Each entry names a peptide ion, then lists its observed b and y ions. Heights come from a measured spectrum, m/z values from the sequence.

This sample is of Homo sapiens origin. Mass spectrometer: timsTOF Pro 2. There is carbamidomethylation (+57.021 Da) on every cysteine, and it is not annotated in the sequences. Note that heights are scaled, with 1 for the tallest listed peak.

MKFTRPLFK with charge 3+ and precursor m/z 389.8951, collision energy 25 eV
[
	{204.136, 1.000} <y3++>
	{294.181, 0.132} <y2>
	{407.211, 0.658} <b3>
	{454.771, 0.631} <y7++>
	{504.318, 0.579} <y4>
	{518.819, 0.790} <y8++>
	{761.467, 0.540} <y6>
	{908.535, 0.474} <y7>
]

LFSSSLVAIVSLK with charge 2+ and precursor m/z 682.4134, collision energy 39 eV
[
	{261.160, 0.625} <b2>
	{347.229, 0.406} <y3>
	{446.297, 0.604} <y4>
	{522.256, 0.354} <b5>
	{559.381, 0.688} <y5>
	{630.419, 0.719} <y6>
	{635.340, 0.438} <b6>
	{729.487, 1.000} <y7>
	{805.445, 0.104} <b8>
	{842.571, 0.417} <y8>
	{929.603, 0.229} <y9>
	{1016.635, 0.719} <y10>
	{1103.667, 0.500} <y11>
	{1250.735, 0.635} <y12>
]

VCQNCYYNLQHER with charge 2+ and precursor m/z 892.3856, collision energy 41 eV
[
	{304.162, 0.319} <y2>
	{441.220, 0.556} <y3>
	{502.208, 0.153} <b4>
	{569.279, 0.139} <y4>
	{662.238, 0.167} <b5>
	{682.363, 0.306} <y5>
	{796.406, 1.000} <y6>
	{1122.533, 0.847} <y8>
	{1215.492, 0.153} <b9>
	{1282.563, 0.306} <y9>
	{1343.551, 0.181} <b10>
	{1480.610, 0.292} <b11>
	{1524.665, 0.167} <y11>
]